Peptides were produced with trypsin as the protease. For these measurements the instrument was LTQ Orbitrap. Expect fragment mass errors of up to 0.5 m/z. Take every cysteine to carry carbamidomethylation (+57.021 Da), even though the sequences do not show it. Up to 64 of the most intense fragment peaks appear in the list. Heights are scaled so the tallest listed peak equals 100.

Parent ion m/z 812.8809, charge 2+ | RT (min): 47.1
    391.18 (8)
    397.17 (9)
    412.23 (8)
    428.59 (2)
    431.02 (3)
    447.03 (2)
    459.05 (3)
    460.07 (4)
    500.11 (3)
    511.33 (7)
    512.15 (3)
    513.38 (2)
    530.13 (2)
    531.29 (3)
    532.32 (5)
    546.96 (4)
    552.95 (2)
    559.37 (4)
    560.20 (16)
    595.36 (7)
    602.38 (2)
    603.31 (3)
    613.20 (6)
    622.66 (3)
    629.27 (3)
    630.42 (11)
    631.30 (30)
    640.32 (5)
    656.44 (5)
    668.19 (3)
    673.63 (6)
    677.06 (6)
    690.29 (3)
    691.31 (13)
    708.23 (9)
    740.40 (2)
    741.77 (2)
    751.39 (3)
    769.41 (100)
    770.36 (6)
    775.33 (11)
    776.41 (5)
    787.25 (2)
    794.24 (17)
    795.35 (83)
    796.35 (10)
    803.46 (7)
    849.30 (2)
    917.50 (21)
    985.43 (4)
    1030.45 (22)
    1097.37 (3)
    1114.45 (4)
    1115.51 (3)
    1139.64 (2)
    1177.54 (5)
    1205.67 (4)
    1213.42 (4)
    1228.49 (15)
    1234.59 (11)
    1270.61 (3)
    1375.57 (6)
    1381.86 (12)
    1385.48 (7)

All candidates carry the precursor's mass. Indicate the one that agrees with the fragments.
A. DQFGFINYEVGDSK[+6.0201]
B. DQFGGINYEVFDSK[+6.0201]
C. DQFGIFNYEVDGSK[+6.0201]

A fits best. Series b and y, matched ions: 19 for A, 8 for B and 17 for C.

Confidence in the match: 0.99
Matched peaks:
y4: 412.23
y5: 511.33
y6: 640.32
y7: 803.46
y8: 917.50
y9: 1030.45
y10: 1177.54
y11: 1234.59
y12: 1381.86
b3: 391.18
b5: 595.36
b6: 708.23
b8: 985.43
b9: 1114.45
b11: 1270.61
b12: 1385.48
b4-17: 431.02
b6-18: 690.29
b6-17 or y12^2: 691.31
y5 M+1: 512.15
b9 M+1: 1115.51